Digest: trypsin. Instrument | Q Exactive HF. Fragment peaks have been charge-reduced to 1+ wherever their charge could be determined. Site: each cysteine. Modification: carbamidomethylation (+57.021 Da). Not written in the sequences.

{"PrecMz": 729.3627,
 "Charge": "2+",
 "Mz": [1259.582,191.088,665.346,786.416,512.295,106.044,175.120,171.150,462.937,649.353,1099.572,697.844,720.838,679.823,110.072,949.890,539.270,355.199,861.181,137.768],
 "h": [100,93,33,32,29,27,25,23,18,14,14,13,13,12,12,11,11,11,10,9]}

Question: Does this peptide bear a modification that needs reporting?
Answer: Nope.

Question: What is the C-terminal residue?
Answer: Arginine (R).

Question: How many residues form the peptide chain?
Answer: 13 amino acid residues.

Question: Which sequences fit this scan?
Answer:
  VVCGANAHHSIHR 99%

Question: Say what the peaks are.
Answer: 110.07 [imm. H], 171.15 [a2], 175.12 [y1], 512.30 [y4], 649.35 [y5], 679.82 [y12^2], 786.42 [y6], 1259.58 [y11]

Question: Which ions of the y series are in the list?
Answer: y1, y4, y5, y6, y11 and y12.